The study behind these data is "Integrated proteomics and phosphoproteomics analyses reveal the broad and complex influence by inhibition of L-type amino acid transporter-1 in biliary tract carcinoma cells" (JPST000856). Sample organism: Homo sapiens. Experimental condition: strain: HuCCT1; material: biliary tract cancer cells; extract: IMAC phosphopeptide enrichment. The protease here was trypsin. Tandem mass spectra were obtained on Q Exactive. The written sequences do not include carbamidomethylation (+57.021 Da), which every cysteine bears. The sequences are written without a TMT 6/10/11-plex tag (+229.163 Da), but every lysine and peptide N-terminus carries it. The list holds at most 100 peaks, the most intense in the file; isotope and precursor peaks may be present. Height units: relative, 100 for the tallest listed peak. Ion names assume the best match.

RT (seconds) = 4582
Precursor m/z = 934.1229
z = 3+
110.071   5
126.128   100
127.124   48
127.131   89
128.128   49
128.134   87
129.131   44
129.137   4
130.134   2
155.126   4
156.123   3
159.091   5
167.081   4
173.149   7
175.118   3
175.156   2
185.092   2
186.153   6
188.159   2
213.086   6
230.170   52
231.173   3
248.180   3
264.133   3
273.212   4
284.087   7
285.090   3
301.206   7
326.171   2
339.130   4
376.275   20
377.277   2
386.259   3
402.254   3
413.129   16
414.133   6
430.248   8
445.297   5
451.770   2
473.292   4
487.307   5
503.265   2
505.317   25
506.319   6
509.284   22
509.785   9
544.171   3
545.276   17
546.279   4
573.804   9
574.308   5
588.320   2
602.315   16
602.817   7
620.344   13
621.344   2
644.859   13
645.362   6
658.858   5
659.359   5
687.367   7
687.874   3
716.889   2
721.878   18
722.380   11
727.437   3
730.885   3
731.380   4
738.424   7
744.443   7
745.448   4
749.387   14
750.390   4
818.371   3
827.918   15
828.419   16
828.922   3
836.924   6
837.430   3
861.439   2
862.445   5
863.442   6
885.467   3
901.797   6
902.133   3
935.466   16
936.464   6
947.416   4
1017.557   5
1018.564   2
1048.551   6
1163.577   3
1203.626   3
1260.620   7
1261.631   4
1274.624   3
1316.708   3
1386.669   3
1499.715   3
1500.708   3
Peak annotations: 376.275 y1 +K, 505.317 y2 +E, 620.344 y3 +D, 749.387 y4 +E, 1048.551 y6 +IW, 1163.577 y7 +D, 1260.620 y8 +P, 301.206 b1 +A, 430.248 b2 +E, 545.276 b3 +D, 451.770 b4++ +K, 1017.557 b5 +D, 509.284 b5++, 573.804 b6++ +E, 1203.626 b7 +G, 602.315 b7++, 1316.708 b8 +I, 658.858 b8++, 687.367 b9++ +G, 487.307 y2-H2O, 731.380 y4-H2O, 1386.669 y10-H3PO4, 721.878 b10-H3PO4++, 827.918 b12-H3PO4++, 273.212 a1, 402.254 a2, 185.092 int PD-CO, 213.086 int PD, 326.171 int PDI, 445.297 int DK-CO, 473.292 int DK, 588.320 int DKD, 659.359 int KDEG, 159.091 imm(W), 230.170 intact tag, 126.128 reporter, 127.124 reporter, 127.131 reporter, 128.128 reporter, 128.134 reporter, 129.131 reporter, 129.137 reporter, 130.134 reporter, 231.173 intact tag 13C, 377.277 y1 13C, 506.319 y2 13C, 509.785 b5++ 13C, 546.279 b3 13C, 574.308 b6++ 13C, 602.817 b7++ 13C, 621.344 y3 13C, 687.874 b9++ 13C, 722.380 b10-H3PO4++ 13C, 750.390 y4 13C, 828.419 b12-H3PO4++ 13C, 828.922 b12-H3PO4++ 13C2, 1018.564 b5 13C, 1261.631 y8 13C
Best hit: AEDKDEGIGS(ph)PDIWEDEK 0.99
Modified residues: phosphorylation on S10 | Chemical formula: C110[13C]12H190N24[15N]3O45P | Precursor mass error: +0.3 ppm | Cleavages seen: 16 of 17 | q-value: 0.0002 | Source protein: Transcription factor AP-4 (TFAP4, Q01664) | Organism: Homo sapiens | Precursor neutral mass: 2799.347 Da | Residues the ladder does not order: I13-W14